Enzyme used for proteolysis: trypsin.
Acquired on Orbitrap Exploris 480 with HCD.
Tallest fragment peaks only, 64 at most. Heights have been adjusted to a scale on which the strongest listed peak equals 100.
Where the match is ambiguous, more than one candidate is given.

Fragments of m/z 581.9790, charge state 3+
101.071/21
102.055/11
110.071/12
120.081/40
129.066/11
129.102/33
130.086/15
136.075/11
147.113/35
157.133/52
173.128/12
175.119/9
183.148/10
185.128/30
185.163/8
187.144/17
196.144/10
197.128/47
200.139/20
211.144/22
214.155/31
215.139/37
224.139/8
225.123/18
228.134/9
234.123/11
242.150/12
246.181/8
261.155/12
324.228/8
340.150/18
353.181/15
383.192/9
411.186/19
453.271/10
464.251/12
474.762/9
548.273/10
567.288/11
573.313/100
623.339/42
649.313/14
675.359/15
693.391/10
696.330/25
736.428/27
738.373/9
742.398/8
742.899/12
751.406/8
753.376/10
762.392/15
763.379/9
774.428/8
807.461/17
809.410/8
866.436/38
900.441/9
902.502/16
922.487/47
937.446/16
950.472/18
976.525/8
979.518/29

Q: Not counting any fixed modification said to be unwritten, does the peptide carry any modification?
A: No, none.

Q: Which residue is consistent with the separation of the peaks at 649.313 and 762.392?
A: The distance between the peaks is 113.079, which fits the residue mass of leucine or isoleucine (L/I), 113.084.

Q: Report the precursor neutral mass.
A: The m/z less the proton mass (1.00728), all multiplied by 3, is 1742.915 Da.

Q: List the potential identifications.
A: EIQIFHTILTTADNK, almost certain

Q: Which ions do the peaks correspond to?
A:
101.071,imm. Q
102.055,a1
110.071,imm. H
120.081,imm. F
129.102,y1-H2O
130.086,y1-NH3
147.113,y1
215.139,a2
225.123,b2-H2O
261.155,y2
353.181,b3-H2O
548.273,y5
649.313,y6
742.398,b13^2+
742.899,y13-NH3^2+
751.406,y13^2+
762.392,y7
976.525,y9

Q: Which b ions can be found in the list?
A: b13.

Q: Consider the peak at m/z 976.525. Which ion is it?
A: At m/z 976.525 the ion is y9, which denotes the last 9 residues (TILTTADNK), charge 1+.